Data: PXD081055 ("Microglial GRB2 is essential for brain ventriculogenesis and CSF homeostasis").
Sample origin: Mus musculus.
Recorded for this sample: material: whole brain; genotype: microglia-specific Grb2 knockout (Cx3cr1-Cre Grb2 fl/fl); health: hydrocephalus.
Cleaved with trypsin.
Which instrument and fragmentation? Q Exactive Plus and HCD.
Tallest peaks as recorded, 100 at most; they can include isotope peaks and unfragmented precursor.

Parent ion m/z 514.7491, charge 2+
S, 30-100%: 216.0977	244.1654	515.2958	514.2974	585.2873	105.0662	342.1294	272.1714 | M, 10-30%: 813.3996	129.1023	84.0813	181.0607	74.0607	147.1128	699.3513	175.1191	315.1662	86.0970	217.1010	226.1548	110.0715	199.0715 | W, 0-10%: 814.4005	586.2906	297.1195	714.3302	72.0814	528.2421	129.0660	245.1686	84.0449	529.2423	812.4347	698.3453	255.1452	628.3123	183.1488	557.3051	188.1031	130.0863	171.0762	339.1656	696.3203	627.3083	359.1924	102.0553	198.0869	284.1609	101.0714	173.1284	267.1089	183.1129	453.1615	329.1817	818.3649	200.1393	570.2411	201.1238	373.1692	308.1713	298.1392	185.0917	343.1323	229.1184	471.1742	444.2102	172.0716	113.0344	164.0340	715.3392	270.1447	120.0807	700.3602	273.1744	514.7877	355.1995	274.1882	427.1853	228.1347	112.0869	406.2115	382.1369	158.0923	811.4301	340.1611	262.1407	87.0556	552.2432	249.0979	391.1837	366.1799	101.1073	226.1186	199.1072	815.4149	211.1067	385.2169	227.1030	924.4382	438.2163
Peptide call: SQVEPEDPK
Confidence: confident
Mods: none
Formula: C43H69N11O18
Calculated mass: 1027.4822 Da
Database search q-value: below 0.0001
Protein match: Opioid growth factor receptor (Ogfr, Q99PG2)
Neutral mass: 1027.484 Da
Order not fixed by the main ion series: S1-Q2, P5-E6
Identified fragments:
72.08,imm(V)
84.04,imm(E-H2O)
84.08,imm(K-NH3)
101.07,imm(Q)
101.11,imm(K)
102.06,imm(E)
129.10,y(1)-H2O
130.09,y(1)-NH3
147.11,y(1)
188.10,a(2)
198.09,b(2)-H2O
199.07,b(2)-NH3
199.11,EP-CO internal
200.14,QV-CO internal
201.12,VE-CO internal
211.11,VE-H2O internal
216.10,b(2)
217.10,b(2) isotope
226.15,y(2)-H2O
227.10,EP internal
228.13,QV internal
229.12,VE internal
244.17,y(2)
245.17,y(2) isotope
298.14,b(3)-NH3
315.17,b(3)
342.13,PED internal
343.13,PED internal isotope
359.19,y(3)
427.19,b(4)-NH3
444.21,b(4)
471.17,EPED internal
585.29,y(5)
586.29,y(5) isotope
696.32,y(6)-H2O
714.33,y(6)
715.34,y(6) isotope
813.40,y(7)
814.40,y(7) isotope
924.44,y(8)-NH3
Looks chimeric with: TNLAVHEDK, 2+, precursor 513.76. Ions: y(2) 262.14, b(3) 329.18, y(3) 391.18, y(4) 528.24, y(5) 627.31, y(6) 698.35, y(7) 811.43